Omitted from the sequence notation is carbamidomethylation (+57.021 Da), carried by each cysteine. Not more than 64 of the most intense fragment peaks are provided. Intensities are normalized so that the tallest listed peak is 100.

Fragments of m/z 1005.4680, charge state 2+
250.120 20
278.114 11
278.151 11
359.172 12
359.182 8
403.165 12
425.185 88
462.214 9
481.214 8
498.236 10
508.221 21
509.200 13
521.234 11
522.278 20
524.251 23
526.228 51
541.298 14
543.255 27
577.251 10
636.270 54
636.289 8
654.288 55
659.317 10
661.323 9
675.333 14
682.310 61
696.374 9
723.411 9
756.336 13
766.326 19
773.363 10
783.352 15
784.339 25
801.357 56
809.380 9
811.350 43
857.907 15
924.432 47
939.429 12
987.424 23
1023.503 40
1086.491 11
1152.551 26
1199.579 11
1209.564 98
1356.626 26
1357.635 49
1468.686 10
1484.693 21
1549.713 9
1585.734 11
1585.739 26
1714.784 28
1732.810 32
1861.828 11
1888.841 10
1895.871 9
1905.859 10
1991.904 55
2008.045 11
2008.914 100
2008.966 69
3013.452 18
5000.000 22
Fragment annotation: y2 278.151 | y4 522.278 | y5 682.310 | y6 811.350 | y7 924.432 | y8 1023.503 | y9 1152.551 | y10 1209.564 | y11 1356.626 | y12 1484.693 | y13 1585.739 | y14 1732.810 | y15 1895.871 | b2 278.114 | b3 425.185 | b4 526.228 | b5 654.288 | b6 801.357 | b8 987.424 | b9 1086.491 | b10 1199.579 | y14-H2O++ 857.907 | y15-H2O++ 939.429 | b4-H2O 508.221 | b4-NH3 509.200 | b5-H2O 636.270 | b6-H2O 783.352 | b6-NH3 784.339 | a2 250.120 | a4 498.236 | a6 773.363 | LEC internal 403.165 | FTQF internal 524.251
What it could be:
  NYFTQFGEVLECMIMK	99%
Calculated mass: 2008.9097 Da

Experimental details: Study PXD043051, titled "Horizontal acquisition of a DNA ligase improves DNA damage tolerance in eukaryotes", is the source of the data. Source organism: Adineta vaga. Sample conditions: material: whole animal soluble protein extract. Peptides were generated by digestion with trypsin. The mass spectrometer was timsTOF Pro.